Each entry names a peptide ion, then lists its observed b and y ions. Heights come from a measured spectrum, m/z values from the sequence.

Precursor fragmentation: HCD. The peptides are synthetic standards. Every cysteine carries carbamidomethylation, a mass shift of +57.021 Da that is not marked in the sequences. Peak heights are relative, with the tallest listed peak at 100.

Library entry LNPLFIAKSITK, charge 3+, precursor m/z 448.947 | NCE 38
• [147.113, 32] y1
• [228.134, 55] b2
• [248.160, 58] y2
• [288.689, 2] y5^2
• [324.208, 4] y6^2
• [325.187, 15] b3
• [361.245, 16] y3
• [380.750, 10] y7^2
• [448.277, 73] y4
• [449.281, 16] b8^2
• [454.284, 24] y8^2
• [510.826, 10] y9^2
• [559.353, 17] y10^2
• [576.372, 40] y5
• [585.340, 2] b5
• [616.374, 1] y11^2
• [647.409, 100] y6
• [698.424, 1] b6
• [760.493, 62] y7
• [907.561, 79] y8
• [1020.645, 21] y9

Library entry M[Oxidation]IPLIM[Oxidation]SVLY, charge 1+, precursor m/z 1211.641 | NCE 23
• [471.264, 13] b4
• [584.348, 16] b5
• [628.301, 10] y5
• [731.383, 17] b6
• [741.385, 8] y6
• [818.415, 10] b7
• [917.483, 100] b8
• [951.522, 88] y8
• [1030.568, 91] b9

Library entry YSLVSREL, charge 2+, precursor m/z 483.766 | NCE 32
• [132.102, 2] y1
• [251.103, 29] b2
• [261.145, 1] y2
• [302.177, 1] y5^2
• [358.719, 1] y6^2
• [364.187, 3] b3
• [417.246, 5] y3
• [463.255, 1] b4
• [504.278, 81] y4
• [603.346, 100] y5
• [706.388, 1] b6
• [716.430, 89] y6
• [803.462, 82] y7
• [835.431, 1] b7

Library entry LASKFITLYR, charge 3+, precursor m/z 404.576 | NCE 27
• [175.119, 12] y1
• [185.128, 19] b2
• [226.137, 1] y3^2
• [272.160, 1] b3
• [274.166, 1] b5^2
• [276.661, 2] y4^2
• [330.708, 1] b6^2
• [333.203, 1] y5^2
• [338.182, 34] y2
• [400.255, 4] b4
• [451.266, 42] y3
• [470.784, 23] y7^2
• [514.300, 28] y8^2
• [547.324, 14] b5
• [549.819, 65] y9^2
• [552.314, 85] y4
• [660.408, 5] b6
• [665.398, 58] y5
• [761.456, 3] b7
• [812.466, 100] y6
• [940.561, 4] y7